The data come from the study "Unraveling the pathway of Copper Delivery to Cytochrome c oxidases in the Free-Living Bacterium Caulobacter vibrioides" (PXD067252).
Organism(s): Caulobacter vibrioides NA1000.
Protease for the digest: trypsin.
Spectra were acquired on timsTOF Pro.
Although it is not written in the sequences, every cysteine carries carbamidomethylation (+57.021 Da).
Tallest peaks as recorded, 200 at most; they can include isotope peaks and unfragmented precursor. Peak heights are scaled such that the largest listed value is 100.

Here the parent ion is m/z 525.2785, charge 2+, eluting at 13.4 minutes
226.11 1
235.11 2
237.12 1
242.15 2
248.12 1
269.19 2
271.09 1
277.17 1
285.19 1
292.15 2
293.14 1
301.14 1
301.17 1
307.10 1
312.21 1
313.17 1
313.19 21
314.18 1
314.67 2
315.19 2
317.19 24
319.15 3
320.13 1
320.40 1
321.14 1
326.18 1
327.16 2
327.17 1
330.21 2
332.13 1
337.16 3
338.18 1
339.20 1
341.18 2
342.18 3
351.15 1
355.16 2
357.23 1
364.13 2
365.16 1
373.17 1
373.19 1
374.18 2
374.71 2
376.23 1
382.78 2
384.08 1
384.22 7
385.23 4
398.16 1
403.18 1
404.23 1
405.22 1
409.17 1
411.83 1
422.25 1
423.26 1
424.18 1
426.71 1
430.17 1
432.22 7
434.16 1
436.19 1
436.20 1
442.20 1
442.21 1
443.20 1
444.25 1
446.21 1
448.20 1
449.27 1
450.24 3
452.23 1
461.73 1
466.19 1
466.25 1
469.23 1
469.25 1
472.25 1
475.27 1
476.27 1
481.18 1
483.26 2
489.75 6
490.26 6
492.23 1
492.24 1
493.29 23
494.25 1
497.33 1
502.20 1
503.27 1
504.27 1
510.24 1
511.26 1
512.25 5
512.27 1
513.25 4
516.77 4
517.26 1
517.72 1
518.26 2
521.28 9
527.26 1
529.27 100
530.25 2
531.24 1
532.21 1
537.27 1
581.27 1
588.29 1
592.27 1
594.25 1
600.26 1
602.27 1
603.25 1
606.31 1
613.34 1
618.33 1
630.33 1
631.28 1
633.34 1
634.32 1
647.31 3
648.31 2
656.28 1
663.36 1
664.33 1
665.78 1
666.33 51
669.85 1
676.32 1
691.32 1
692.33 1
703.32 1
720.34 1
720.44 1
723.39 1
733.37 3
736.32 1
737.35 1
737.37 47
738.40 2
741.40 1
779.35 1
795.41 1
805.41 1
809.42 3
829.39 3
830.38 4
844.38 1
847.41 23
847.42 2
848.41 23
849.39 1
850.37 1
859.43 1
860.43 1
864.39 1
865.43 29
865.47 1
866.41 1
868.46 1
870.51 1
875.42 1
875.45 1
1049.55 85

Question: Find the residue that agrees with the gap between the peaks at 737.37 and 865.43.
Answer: It works out to 128.06, which fits glutamine (Q) (residue mass 128.06).

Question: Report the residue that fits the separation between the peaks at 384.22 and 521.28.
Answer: They sit 137.06 apart, and that matches histidine (H) (residue mass 137.06).

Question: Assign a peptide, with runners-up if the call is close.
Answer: ALQAHPDAAR
Conf.: 0.99

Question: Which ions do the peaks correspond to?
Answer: y5 529.27 | precursor 1049.55 | y6 666.33 | y7 737.37 | y8 865.43 | y3 317.19 | a5 493.29 | b3 313.19 | b5 521.28 | y4 432.22 | b4 384.22 | y9++ 489.75 | y5-NH3 512.25 | precursor-NH3++ 516.77 | internal QAH 337.16 | internal LQAH 450.24 | b7 733.37 | internal PDAA 355.16 | y8-H2O 847.42 | b6 618.33 | y7-NH3 720.34 | y5-H2O 511.26 | b5-H2O 503.27 | a3 285.19 | b9 875.45

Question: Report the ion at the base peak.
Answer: m/z 529.27 is identified as y5, representing the last 5 residues (PDAAR), charge 1+.